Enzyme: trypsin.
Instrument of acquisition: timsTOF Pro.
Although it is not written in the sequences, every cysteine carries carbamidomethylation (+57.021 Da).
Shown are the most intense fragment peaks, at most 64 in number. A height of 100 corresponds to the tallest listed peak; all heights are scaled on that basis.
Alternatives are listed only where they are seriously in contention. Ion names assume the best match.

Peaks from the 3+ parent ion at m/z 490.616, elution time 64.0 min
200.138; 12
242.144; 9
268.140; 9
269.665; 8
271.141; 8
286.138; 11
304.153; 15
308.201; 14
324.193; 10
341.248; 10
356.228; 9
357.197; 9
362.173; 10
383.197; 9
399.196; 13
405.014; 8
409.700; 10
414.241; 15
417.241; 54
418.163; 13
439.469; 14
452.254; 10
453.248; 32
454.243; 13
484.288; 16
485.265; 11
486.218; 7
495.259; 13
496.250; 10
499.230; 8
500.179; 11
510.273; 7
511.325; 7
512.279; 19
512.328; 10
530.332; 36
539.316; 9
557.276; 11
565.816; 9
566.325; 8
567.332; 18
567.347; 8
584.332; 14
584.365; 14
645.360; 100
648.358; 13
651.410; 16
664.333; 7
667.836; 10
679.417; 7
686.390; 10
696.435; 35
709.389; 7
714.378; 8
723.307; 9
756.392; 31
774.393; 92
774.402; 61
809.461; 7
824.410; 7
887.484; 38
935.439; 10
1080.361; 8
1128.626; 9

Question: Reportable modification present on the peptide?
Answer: No reportable modification.

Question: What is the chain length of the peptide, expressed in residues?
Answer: Length: 12 residues.

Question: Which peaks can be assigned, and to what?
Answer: 417.24 y3 +LER | 530.33 y4 +L | 645.36 y5 +D | 774.40 y6 +E | 887.48 y7 +I | 1128.63 y9 +IQ | 696.44 b6 | 648.36 b11^2 | 512.33 y4-H2O | 756.39 y6-H2O | 566.33 b5-NH3 | 679.42 b6-NH3 | 356.23 internal-KNI | 484.29 internal-KNIQ | 486.22 internal-QIED

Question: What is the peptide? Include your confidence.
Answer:
1. VKNIQIEDLLER | high

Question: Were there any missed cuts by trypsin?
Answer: Yes; the enzyme missed 1, after K2.

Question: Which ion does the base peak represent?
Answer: m/z 645.360 corresponds to y5, i.e. the last 5 residues (DLLER), charge 1+.

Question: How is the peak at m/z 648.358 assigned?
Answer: m/z 648.358 is labelled b11^2, which refers to the first 11 residues (VKNIQIEDLLE), charge 2+.